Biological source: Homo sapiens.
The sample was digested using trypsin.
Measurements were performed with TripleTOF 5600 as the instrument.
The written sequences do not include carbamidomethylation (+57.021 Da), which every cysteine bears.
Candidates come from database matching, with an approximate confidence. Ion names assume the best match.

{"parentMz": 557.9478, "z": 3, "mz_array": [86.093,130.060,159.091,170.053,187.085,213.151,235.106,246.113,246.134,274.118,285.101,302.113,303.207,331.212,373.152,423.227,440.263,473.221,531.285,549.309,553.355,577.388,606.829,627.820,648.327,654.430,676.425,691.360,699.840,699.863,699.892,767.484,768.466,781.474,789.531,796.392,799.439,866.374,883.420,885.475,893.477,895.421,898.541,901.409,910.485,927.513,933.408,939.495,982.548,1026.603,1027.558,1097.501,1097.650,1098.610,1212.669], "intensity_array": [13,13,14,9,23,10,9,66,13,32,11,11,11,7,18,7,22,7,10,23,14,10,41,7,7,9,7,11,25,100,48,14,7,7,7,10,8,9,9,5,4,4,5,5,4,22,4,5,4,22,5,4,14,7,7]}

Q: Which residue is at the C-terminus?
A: That is lysine (K).

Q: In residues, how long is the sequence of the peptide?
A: Residues: 13.

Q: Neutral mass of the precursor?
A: M = (m/z − 1.00728) × 3 = 1670.822 Da.

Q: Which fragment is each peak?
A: L/I immonium = 86.09 | W immonium = 159.09 | b(2)+ = 274.12 | internal-WDA = 373.15 | y(9)++ = 549.31 | y(4)+ = 553.36 | y(10)++ = 606.83 | y(11)-NH3++ = 691.36 | y(11)++ = 699.86 | y(6)+ = 767.48 | y(7)-NH3+ = 910.49 | y(7)+ = 927.51 | y(8)+ = 1026.60 | y(10)+ = 1212.67

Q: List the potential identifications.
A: SWWDAVCTLIHRK
Assignment confidence: 0.99

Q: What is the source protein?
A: RANBP2-like and GRIP domain-containing protein 1 (RGPD1, P0DJD0), residues 522 to 534; it is shared, with other genes numbering 6.

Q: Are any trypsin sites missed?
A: Yes, 1: after R12.

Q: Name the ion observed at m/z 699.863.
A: m/z 699.863: y(11)++, the last 11 residues (WDAVCTLIHRK), charge 2+.